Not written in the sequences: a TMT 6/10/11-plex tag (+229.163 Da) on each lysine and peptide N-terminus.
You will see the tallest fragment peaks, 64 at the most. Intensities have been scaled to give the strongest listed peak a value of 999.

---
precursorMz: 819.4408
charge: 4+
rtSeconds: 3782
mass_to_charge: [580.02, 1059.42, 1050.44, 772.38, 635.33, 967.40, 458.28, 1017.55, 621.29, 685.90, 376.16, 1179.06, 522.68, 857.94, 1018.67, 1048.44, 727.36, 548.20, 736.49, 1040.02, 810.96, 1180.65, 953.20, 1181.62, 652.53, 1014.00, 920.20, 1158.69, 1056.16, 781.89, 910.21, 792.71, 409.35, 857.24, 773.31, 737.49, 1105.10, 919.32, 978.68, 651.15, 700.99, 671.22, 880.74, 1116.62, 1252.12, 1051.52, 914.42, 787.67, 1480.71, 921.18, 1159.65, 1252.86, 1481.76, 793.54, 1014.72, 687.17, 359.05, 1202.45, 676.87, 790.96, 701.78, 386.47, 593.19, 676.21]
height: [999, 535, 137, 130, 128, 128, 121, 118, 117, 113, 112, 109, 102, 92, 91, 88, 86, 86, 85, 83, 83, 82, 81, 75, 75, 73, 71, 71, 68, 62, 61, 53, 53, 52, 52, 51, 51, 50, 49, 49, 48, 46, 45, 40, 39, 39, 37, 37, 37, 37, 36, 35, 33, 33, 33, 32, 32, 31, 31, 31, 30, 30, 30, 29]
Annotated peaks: 376.16: y1 | 548.20: y3 | 635.33: y4 | 772.38: y5 | 919.32: y6 | 1048.44: y7 | 953.20: y15 2+ | 1059.42: y17 2+ | 1116.62: y18 2+ | 409.35: b3 2+ | 522.68: b5 2+ | 1158.69: b6 | 580.02: b6 2+ | 685.90: b8 2+ | 736.49: b9 2+ | 857.94: b11 2+ | 914.42: b12 2+ | 978.68: b13 2+ | 1014.00: b14 2+ | 1179.06: b17 2+ | 1252.12: b18 2+ | 967.40: b22 3+ | 727.36: b9-H2O 2+ | 1105.10: b16-H2O 2+ | 1050.44: y17-NH3 2+ or y17-H2O 2+ | 773.31: y5 isotope | 1159.65: b6 isotope
Rank 1: KTEILDPDTLENQATVEFHSGDK
Certainty: 99%
Modified residues: only the fixed ones
Formula: C135[13C]12H235N32[15N]3O48
Calculated monoisotopic mass: 3273.7337 Da
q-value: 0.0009
Species: Homo sapiens
Residues whose order the peaks leave open: K1-E3, P7-D8, L10-E11, T15-V16, G21-D22

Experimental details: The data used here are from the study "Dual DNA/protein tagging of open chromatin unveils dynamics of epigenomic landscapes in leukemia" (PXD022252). Source species: Homo sapiens. Proteolysis was carried out with trypsin. The mass spectrometer used was LTQ Orbitrap, with CID as the fragmentation method. Fragments were measured at unit resolution, so match them within 0.5 m/z.